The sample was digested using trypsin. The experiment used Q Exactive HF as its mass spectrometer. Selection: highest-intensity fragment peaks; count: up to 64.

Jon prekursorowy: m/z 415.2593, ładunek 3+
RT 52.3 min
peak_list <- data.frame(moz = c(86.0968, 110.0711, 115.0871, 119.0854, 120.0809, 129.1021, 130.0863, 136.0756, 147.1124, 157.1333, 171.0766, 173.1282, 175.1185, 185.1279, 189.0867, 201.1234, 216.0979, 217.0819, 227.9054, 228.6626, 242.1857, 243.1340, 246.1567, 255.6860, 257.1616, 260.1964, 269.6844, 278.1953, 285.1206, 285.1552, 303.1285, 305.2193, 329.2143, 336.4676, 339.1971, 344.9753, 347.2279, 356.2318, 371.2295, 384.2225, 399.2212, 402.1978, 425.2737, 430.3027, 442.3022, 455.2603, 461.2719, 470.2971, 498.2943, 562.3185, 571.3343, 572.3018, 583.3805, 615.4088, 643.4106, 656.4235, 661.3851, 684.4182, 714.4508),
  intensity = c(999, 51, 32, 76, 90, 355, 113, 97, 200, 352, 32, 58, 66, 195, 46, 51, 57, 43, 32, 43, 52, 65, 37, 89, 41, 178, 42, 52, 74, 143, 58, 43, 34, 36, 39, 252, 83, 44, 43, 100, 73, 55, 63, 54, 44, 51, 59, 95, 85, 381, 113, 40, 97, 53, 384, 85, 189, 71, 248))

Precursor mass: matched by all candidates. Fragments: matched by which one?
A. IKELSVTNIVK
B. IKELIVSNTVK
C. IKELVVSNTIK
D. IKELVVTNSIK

D
How many b and y ions match? 4 for A, 5 for B, 7 for C and 9 for D.

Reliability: 0.99
Assignments: y1 +K = 147.1124 | y2 +I = 260.1964 | y3 +S = 347.2279 | y4 +N = 461.2719 | y5 +T = 562.3185 | y6 +V = 661.3851 | b2 +IK = 242.1857 | b3 +E = 371.2295 | b5 +LV = 583.3805 | y1-H2O = 129.1021 | y1-NH3 = 130.0863 | y3-H2O = 329.2143 | internal TNS-H2O = 285.1206 | internal TNS = 303.1285 | internal VTNS = 402.1978 | internal KELV = 470.2971 | imm. L/I = 86.0968